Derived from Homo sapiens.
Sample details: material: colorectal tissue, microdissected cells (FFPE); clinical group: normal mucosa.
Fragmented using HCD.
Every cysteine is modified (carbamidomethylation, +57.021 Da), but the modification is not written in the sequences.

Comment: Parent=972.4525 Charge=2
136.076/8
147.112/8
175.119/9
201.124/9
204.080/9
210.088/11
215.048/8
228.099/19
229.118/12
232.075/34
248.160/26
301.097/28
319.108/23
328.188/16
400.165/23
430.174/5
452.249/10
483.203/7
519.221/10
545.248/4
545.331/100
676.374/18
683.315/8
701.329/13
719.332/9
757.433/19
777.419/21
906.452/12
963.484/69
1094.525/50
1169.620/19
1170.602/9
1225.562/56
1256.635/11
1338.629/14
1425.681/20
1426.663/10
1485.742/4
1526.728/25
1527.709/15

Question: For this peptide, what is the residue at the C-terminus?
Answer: Lysine (K)

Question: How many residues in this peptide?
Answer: It has 18 residues.

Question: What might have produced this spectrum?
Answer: ACSVTSLMMGETMPSITK (confidence 0.99)

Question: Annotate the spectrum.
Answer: 147.112: y1, 201.124: int. VT, 204.080: a2, 232.075: b2, 248.160: y2, 301.097: b3-H2O, 319.108: b3, 400.165: b4-H2O, 519.221: b5, 545.331: y5, 676.374: y6, 701.329: b7-H2O, 777.419: y7, 906.452: y8, 963.484: y9, 1094.525: y10, 1225.562: y11, 1425.681: y13, 1526.728: y14

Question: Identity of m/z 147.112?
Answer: m/z: 147.112 | Ion: y1 | Description: the last residue (K), charge 1+

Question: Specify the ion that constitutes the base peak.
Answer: The annotation at m/z 545.331 is y5, which stands for the last 5 residues (PSITK), charge 1+.

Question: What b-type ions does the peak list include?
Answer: b2, b3 and b5.

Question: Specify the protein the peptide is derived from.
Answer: Methylmalonate-semialdehyde/malonate-semialdehyde dehydrogenase [acylating], mitochondrial (ALDH6A1, Q02252), residues 148 to 165.